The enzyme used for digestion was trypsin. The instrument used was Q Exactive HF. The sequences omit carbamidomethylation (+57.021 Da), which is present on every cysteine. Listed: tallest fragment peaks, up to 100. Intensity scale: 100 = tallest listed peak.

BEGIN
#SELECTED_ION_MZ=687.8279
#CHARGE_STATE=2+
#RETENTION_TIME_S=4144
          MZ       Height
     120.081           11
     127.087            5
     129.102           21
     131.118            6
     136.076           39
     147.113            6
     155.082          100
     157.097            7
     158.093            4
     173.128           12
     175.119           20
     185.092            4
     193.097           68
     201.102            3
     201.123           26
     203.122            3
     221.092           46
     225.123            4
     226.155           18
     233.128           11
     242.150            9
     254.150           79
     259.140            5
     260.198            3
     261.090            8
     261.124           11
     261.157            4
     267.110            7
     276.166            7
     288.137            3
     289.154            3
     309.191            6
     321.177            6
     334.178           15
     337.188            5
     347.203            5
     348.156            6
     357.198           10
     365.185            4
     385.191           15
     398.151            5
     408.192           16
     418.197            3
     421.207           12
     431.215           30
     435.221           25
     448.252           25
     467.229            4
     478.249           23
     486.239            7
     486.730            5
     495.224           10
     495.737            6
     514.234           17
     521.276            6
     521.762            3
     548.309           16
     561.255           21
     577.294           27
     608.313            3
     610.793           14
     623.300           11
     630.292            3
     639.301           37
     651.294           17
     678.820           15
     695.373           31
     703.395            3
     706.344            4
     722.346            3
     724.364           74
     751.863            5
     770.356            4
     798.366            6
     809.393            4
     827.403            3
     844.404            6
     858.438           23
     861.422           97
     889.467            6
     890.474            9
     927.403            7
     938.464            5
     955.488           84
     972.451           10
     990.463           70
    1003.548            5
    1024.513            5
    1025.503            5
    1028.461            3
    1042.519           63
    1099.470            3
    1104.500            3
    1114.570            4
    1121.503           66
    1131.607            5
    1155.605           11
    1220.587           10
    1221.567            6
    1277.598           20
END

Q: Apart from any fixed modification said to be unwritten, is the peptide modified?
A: No, there is none to report.

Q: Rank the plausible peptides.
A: PGVMEHFETATR (99%)

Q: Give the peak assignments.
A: 120.081 imm(F); 127.087 a2; 129.102 internal-GV-CO; 155.082 b2; 157.097 internal-GV; 158.093 y1-NH3; 175.119 y1; 226.155 a3; 254.150 b3; 259.140 y2-NH3; 261.090 internal-ME; 267.110 internal-EH; 276.166 y2; 288.137 internal-GVM; 347.203 y3; 357.198 a4; 385.191 b4; 398.151 internal-MEH; 431.215 y7^2+; 448.252 y4; 486.239 a5; 486.730 y8-H2O^2+; 495.737 y8^2+; 514.234 b5; 561.255 y9^2+; 577.294 y5; 610.793 y10^2+; 623.300 a6; 630.292 y11-H2O^2+; 639.301 y11^2+; 651.294 b6; 678.820 precursor-H2O^2+; 724.364 y6; 798.366 b7; 844.404 y7-NH3; 861.422 y7; 927.403 b8; 972.451 y8-H2O; 990.463 y8; 1028.461 b9; 1121.503 y9; 1277.598 y11